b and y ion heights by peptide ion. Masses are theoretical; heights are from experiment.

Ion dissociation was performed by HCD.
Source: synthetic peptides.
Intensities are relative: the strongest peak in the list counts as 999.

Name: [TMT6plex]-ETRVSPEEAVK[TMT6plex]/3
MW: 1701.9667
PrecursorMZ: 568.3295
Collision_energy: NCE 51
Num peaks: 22
308.684 345 b3++
358.219 59 b4++
359.213 690 b1
376.276 999 y1
401.735 48 b5++
450.261 24 b6++
460.260 345 b2
475.344 369 y2
514.782 214 b7++
546.381 321 y3
579.304 262 b8++
614.822 36 b9++
616.362 95 b3
675.424 143 y4
715.430 24 b4
802.462 36 b5
804.466 71 y5
901.519 59 y6
988.551 24 y7
1028.557 95 b7
1157.600 107 b8
1228.637 12 b9

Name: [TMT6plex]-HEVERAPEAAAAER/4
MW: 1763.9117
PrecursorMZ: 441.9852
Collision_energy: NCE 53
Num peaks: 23
175.119 999 y1
184.118 200 b1++
248.639 130 b2++
294.166 220 b5+++
298.174 60 b3++
304.162 170 y2
317.845 10 b6+++
359.180 20 y7++
362.695 60 b4++
367.229 539 b1
375.199 320 y3
440.746 320 b5++
446.236 280 y4
476.264 30 b6++
496.272 310 b2
517.273 90 y5
524.790 10 b7++
588.310 50 y6
589.312 60 b8++
595.340 90 b3
717.353 10 y7
724.383 80 b4
814.405 10 y8

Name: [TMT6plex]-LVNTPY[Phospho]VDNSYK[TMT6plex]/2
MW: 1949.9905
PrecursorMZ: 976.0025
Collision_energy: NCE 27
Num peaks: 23
343.254 529 b1
376.276 440 y1
442.323 739 b2
539.339 170 y2
556.366 539 b3
626.371 120 y3
647.800 50 y8++
657.413 999 b4
698.323 40 y9++
740.414 789 y4
804.879 30 y11++
855.441 110 y5
954.509 749 y6
997.496 20 b6
1096.564 50 b7
1211.591 320 b8
1294.592 569 y8
1325.634 30 b9
1395.640 180 y9
1412.666 20 b10
1509.682 230 y10
1575.729 40 b11
1608.751 130 y11

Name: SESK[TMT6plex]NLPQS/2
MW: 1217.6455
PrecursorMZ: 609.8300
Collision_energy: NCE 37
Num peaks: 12
106.050 10 y1
217.082 130 b2
234.108 100 y2
331.161 639 y3
388.211 30 b5++
444.245 20 y4
444.753 60 b6++
493.279 30 b7++
661.372 200 b4
775.415 999 b5
888.499 639 b6
1002.578 20 y7

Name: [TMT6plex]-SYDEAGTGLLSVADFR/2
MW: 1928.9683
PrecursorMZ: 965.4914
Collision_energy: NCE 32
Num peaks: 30
175.119 80 y1
317.202 90 b1
322.187 999 y2
437.214 30 y3
480.266 50 b2
508.251 30 y4
595.292 340 b3
607.320 20 y5
694.352 50 y6
724.335 130 b4
795.372 90 b5
807.436 40 y7
852.394 50 b6
920.520 10 y8
953.441 60 b7
977.541 40 y9
1010.463 80 b8
1078.589 30 y10
1123.547 110 b9
1135.611 80 y11
1206.648 90 y12
1236.631 90 b10
1323.663 50 b11
1335.690 190 y13
1422.731 30 b12
1450.717 50 y14
1493.769 30 b13
1608.795 300 b14
1613.781 40 y15
1755.864 20 b15

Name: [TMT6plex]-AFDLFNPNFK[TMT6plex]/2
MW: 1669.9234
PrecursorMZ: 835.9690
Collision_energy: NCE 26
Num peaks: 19
301.207 230 b1
376.276 220 y1
448.276 150 b2
523.344 120 y2
563.303 999 b3
637.387 40 y3
676.387 290 b4
685.869 10 y9++
734.440 749 y4
823.455 350 b5
848.483 350 y5
937.498 599 b6
995.551 230 y6
1034.551 20 b7
1108.635 649 y7
1148.594 70 b8
1223.662 130 y8
1295.662 100 b9
1370.731 130 y9

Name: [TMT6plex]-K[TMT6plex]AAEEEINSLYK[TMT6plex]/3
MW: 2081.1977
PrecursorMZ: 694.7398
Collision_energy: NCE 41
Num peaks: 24
294.218 80 b1++
329.736 90 b2++
365.255 140 b3++
376.276 529 y1
429.776 340 b4++
494.297 649 b5++
539.339 599 y2
558.819 999 b6++
587.428 120 b1
615.361 200 b7++
652.423 170 y3
658.465 40 b2
672.382 250 b8++
715.898 60 b9++
729.502 50 b3
739.455 220 y4
853.498 220 y5
858.545 90 b4
966.582 50 y6
987.588 160 b5
1116.630 210 b6
1229.714 30 b7
1343.757 30 b8
1430.789 20 b9

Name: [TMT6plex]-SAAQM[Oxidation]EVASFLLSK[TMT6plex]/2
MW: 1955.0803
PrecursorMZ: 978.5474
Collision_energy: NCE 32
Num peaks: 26
317.202 380 b1
376.276 619 y1
388.239 500 b2
459.276 639 b3
463.308 999 y2
576.392 589 y3
587.335 659 b4
689.476 390 y4
734.370 140 b5
836.544 320 y5
863.413 280 b6
923.576 619 y6
962.481 290 b7
994.613 699 y7
1033.519 200 b8
1093.682 330 y8
1120.551 120 b9
1222.724 230 y9
1267.619 80 b10
1369.760 80 y10
1380.703 130 b11
1493.787 100 b12
1497.818 50 y11
1568.856 50 y12
1580.819 50 b13
1639.893 40 y13

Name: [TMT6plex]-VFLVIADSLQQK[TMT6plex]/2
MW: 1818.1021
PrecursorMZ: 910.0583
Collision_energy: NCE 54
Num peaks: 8
329.239 999 b1
376.276 90 y1
476.307 759 b2
504.334 40 y2
589.391 330 b3
632.393 10 y3
688.460 100 b4
801.544 20 b5

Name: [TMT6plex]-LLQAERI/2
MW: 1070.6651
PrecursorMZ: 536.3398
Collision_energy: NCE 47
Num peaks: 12
132.102 80 y1
288.203 300 y2
343.254 999 b1
417.246 30 y3
456.338 879 b2
470.793 30 b6++
488.283 70 y4
584.397 799 b3
616.341 320 y5
655.434 310 b4
729.425 230 y6
784.477 190 b5

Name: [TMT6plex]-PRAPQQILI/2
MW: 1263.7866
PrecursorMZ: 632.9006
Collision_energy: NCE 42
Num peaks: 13
132.102 40 y1
245.186 70 y2
326.211 40 b4++
390.240 270 b5++
454.269 999 b6++
483.324 60 b2
510.811 150 b7++
554.361 50 b3
567.353 30 b8++
651.414 30 b4
779.473 200 b5
907.531 290 b6
1020.615 40 b7

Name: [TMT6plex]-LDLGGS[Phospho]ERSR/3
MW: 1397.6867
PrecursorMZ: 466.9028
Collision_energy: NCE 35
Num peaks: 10
175.119 180 y1
209.630 110 y3++
262.151 80 y2
274.151 140 y4++
343.254 100 b1
418.252 30 y3
458.281 999 b2
571.365 110 b3
628.387 80 b4
685.408 30 b5

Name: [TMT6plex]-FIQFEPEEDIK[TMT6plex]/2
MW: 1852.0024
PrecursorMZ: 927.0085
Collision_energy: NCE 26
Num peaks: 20
376.276 340 y1
377.239 390 b1
480.266 20 y6++
489.360 969 y2
490.323 420 b2
604.387 150 y3
618.381 420 b3
733.429 130 y4
765.450 300 b4
862.472 30 y5
894.492 959 b5
959.525 999 y6
1088.567 260 y7
1120.588 90 b7
1235.636 290 y8
1249.630 90 b8
1363.694 280 y9
1364.657 709 b9
1476.778 220 y10
1477.741 210 b10

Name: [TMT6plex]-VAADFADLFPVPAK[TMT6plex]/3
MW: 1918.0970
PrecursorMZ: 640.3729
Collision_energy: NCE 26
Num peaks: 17
272.686 569 y3++
370.747 190 y5++
376.276 60 y1
444.281 120 y6++
447.313 30 y2
471.313 20 b3
544.366 999 y3
586.340 80 b4
643.434 70 y4
733.408 70 b5
740.487 899 y5
804.445 40 b6
887.555 50 y6
919.472 539 b7
1032.556 320 b8
1179.625 260 b9
1375.746 20 b11